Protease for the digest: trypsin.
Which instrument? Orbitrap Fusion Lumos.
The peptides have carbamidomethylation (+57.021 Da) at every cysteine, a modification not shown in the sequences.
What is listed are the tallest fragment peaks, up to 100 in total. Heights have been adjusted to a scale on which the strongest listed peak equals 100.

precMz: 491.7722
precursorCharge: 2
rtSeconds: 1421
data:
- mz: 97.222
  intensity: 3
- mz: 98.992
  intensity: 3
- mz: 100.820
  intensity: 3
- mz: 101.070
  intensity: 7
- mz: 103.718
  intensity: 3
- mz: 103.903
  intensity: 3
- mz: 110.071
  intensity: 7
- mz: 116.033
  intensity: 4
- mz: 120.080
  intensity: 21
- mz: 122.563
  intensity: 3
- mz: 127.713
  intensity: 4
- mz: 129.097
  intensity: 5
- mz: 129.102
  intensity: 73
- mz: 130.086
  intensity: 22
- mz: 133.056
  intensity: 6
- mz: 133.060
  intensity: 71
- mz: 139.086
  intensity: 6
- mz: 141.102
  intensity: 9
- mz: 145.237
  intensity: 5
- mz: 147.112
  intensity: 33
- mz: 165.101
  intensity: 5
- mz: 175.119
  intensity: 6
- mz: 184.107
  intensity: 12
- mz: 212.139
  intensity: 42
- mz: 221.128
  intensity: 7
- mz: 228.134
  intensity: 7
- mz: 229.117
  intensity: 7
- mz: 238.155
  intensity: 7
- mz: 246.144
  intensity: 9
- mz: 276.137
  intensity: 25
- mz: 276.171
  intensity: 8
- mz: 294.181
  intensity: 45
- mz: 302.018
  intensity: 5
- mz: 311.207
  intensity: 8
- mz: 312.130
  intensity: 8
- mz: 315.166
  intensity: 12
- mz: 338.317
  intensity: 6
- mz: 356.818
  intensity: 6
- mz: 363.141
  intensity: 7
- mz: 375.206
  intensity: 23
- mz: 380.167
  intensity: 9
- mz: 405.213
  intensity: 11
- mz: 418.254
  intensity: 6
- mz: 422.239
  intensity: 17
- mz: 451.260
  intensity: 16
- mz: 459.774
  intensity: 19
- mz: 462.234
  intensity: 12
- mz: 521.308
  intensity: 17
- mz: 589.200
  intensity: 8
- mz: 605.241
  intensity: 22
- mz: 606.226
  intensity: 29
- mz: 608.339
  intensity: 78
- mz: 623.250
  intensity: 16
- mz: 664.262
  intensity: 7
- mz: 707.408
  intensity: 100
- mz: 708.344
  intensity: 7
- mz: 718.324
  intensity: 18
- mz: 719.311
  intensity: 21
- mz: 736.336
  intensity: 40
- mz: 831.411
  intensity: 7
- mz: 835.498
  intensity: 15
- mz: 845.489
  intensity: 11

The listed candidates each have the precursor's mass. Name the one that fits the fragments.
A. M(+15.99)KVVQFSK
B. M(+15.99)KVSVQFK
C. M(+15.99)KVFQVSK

Answer: B
Matched ions (b and y): 7 for A, 11 for B and 7 for C.

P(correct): 0.99
What each peak is:
mz,ion
147.112,y1 +K
294.181,y2 +F
422.239,y3 +Q
521.308,y4 +V
608.339,y5 +S
707.408,y6 +V
835.498,y7 +K
418.254,y7^2+
276.137,b2 +M(+15.99)K
375.206,b3 +V
462.234,b4 +S
129.102,y1-H2O
130.086,y1-NH3
276.171,y2-H2O
405.213,y3-NH3
212.139,b2-CH4SO
311.207,b3-CH4SO
459.774,precursor-CH4SO^2+
228.134,internal-VQ
315.166,internal-SVQ
101.070,imm. Q
120.080,imm. F